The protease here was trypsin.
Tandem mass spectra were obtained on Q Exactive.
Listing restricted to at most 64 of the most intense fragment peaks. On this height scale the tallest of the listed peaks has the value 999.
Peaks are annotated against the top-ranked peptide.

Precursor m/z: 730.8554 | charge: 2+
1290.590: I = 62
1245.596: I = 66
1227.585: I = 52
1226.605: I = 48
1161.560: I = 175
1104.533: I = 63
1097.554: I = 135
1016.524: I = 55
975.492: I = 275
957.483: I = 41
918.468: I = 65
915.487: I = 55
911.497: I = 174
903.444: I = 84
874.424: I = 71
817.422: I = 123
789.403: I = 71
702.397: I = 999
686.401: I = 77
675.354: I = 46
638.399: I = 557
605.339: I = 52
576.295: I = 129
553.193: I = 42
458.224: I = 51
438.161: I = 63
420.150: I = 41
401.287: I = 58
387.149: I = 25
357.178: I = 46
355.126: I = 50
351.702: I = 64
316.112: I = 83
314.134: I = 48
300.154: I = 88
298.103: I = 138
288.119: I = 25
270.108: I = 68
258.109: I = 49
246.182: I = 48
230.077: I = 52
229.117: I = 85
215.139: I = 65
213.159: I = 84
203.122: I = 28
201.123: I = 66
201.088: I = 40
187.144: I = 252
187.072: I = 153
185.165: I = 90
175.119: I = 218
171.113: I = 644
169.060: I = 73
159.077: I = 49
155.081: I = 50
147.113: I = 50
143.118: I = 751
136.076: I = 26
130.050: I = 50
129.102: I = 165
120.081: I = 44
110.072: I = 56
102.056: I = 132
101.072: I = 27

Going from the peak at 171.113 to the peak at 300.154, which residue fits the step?
The peaks are 129.041 apart, matching glutamate (E) with residue mass 129.043.

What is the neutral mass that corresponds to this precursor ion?
1459.696 Da; that is (m/z − 1.00728) times 2.

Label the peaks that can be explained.
175.119 y1 +R, 401.287 y3 +LL, 605.339 y5 +GM(+15.99), 702.397 y6 +P, 817.422 y7 +D, 918.468 y8 +T, 975.492 y9 +G, 1104.533 y10 +E, 1161.560 y11 +G, 1290.590 y12 +E, 171.113 b2 +AV, 300.154 b3 +E, 357.178 b4 +G, 638.399 y6-CH4SO, 911.497 y9-CH4SO, 957.483 y9-H2O, 1097.554 y11-CH4SO, 1226.605 y12-CH4SO, 143.118 a2, 155.081 internal PG, 159.077 internal GT, 169.060 internal EG-H2O, 187.072 internal EG, 201.123 internal VE-CO, 229.117 internal VE, 270.108 internal DPG, 288.119 internal EGT, 298.103 internal EGE-H2O, 314.134 internal TDP, 316.112 internal EGE, 102.056 imm(E)

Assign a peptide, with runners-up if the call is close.
AVEGEGTDPGM(+15.99)LLR
P(correct): 99%
Competing matches: none close

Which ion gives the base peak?
That's y6 at m/z 702.397, in other words the last 6 residues (PGMLLR), charge 1+.

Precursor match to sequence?
Theoretical m/z = 730.8561, thus error = -1.0 ppm.

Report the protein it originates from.
Polyhydroxyalkanoic acid system protein (MXAN_4137, Q1D4W1), residues 64 to 77.

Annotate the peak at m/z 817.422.
The m/z 817.422 peak is y7, meaning the last 7 residues (DPGMLLR), charge 1+.